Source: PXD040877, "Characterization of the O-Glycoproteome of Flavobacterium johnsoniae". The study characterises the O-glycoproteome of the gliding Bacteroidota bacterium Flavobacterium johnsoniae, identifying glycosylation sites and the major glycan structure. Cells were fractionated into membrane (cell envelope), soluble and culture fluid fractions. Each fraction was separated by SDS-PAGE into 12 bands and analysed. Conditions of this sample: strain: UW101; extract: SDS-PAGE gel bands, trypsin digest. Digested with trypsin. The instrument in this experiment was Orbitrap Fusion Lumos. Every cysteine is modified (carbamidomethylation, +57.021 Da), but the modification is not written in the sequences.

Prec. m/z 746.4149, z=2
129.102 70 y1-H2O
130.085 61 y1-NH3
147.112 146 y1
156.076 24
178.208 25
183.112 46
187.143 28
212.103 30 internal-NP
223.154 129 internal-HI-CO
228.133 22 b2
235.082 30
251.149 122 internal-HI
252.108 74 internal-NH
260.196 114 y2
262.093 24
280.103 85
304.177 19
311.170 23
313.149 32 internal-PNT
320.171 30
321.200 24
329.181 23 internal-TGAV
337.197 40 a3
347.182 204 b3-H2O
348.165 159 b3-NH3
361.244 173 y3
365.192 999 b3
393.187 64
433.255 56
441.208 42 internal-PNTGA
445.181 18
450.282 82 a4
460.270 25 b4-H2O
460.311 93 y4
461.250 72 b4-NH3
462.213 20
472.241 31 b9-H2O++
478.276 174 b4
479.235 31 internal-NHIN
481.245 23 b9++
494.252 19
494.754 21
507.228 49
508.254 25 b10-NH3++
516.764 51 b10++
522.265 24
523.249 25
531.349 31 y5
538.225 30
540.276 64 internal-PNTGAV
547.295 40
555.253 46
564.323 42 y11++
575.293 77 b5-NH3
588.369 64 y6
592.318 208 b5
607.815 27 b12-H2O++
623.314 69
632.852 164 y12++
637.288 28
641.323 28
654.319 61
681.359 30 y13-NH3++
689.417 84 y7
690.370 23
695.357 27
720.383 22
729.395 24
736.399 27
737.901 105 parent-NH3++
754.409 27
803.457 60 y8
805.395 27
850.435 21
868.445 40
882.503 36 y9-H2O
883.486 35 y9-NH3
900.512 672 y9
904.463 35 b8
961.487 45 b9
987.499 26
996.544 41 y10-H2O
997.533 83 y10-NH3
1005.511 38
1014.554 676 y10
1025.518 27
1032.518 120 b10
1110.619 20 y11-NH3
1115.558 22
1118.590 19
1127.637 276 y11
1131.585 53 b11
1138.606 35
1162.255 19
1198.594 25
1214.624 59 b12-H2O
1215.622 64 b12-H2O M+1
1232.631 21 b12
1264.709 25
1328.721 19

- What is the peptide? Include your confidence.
  1. LNHINPNTGAVTIK: 99%

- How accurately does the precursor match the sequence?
  Since the calculated m/z is 746.4175, the error works out to -3.5 ppm.